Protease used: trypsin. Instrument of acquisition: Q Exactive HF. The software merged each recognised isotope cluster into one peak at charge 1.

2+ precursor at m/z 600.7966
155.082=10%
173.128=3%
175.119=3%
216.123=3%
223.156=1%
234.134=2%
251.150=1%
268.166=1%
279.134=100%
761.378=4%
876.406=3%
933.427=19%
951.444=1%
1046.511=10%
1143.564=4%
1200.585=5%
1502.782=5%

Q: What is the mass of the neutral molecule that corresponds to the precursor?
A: Result 1199.579 Da; calc: (m/z − 1.00728) × 2.

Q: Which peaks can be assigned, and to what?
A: 155.08 (b2), 175.12 (y1), 268.17 (b3), 761.38 (y6), 876.41 (y7), 933.43 (y8), 1046.51 (y9), 1143.56 (y10), 1200.59 (precursor)

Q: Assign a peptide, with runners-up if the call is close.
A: GPLGDNEELTR
Certainty: 99%

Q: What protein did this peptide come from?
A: Cytidine and dCMP deaminase domain-containing protein 1 (Cdadc1, Q8BMD5), residues 68 to 78.

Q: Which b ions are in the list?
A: b2 and b3.